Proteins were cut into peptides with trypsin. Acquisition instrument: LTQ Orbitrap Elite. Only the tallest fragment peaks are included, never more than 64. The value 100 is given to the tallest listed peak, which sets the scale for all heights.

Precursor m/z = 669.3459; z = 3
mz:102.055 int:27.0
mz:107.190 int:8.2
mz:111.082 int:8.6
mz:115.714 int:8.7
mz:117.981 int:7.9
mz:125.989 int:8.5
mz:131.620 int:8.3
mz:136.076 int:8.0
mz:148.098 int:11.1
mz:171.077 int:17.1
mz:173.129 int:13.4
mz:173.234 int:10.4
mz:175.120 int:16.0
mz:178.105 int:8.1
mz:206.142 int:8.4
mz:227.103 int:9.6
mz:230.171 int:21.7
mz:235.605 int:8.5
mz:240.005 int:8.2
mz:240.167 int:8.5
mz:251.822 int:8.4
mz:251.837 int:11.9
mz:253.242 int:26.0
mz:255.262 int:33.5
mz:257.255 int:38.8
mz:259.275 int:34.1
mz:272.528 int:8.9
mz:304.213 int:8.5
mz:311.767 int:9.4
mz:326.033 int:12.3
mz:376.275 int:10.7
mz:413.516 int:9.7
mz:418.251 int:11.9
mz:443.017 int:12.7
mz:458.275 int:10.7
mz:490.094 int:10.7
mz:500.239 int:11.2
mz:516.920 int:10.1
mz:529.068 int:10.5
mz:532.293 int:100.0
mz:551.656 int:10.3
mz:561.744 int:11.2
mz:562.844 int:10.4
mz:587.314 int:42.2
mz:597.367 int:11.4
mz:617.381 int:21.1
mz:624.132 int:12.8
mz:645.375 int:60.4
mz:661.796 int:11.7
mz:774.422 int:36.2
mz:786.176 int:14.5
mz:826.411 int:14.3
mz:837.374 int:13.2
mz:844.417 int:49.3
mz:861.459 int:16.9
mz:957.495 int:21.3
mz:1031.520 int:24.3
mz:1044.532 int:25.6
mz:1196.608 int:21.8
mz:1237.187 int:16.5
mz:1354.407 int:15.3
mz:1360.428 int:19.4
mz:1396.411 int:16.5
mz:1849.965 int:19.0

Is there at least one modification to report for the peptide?
Yes. Mods: a TMT 6/10/11-plex tag on the N-terminus.

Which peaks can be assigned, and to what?
102.055 E immonium
175.120 y1
230.171 tag ion
418.251 b2
532.293 b3
587.314 y5
617.381 a4
645.375 b4
774.422 b5
826.411 y7-H2O
844.417 y7
861.459 b6
957.495 y8
1031.520 b8-H2O
1044.532 y9

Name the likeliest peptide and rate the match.
[+229.1629]-TSNIESTSIEQPESVR (99%)

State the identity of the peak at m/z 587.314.
The ion observed at m/z 587.314 is y5. It represents the last 5 residues (PESVR), charge 1+.

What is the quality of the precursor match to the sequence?
The error is -0.4 ppm, given a calculated m/z of 669.3462.

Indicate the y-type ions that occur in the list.
y1, y5, y7, y8 and y9.